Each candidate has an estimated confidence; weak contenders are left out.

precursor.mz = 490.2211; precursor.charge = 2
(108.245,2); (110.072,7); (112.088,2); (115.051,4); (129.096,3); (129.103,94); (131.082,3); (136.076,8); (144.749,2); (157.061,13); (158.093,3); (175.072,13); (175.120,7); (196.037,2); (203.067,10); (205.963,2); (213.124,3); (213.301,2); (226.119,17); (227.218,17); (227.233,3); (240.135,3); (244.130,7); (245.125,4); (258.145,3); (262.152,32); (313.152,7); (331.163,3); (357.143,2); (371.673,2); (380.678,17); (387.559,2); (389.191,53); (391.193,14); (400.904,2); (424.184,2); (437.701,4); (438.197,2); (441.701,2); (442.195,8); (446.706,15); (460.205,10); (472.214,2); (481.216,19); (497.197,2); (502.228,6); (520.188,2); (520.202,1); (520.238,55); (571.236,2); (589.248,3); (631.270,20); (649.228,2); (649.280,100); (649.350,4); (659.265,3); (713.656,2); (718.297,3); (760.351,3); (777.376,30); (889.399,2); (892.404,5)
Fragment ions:
mz,ion
175.120,y1
262.152,y2
391.193,y3
520.238,y4
649.280,y5
777.376,y6
389.191,y6++
892.404,y7
446.706,y7++
203.067,b2
331.163,b3
460.205,b4
589.248,b5
718.297,b6
158.093,y1-NH3
245.125,y2-NH3
502.228,y4-H2O
631.270,y5-H2O
760.351,y6-NH3
380.678,y6-NH3++
437.701,y7-H2O++
438.197,y7-NH3++
313.152,b3-H2O
442.195,b4-H2O
571.236,b5-H2O
175.072,a2
481.216,p-H2O++
240.135,internal-KE-H2O
244.130,internal-DK
258.145,internal-KE
112.088,imm(R-NH3)
Suggested sequence: SDKEEESR (very high)
Monoisotopic mass: 978.4254 Da
Precursor mass error: +2.3 ppm
Share of listed intensity explained: 69%
Bond coverage: 7 of 7
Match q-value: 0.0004
Protein match: PAT1 homolog 2 (patl2, E7FAC4)
Location: 497-504
Neutral mass: 978.428 Da
Residues the ladder does not order: none

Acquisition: Sample organism: Danio rerio. The peptides come from proteins digested with trypsin. The fragmentation method was HCD.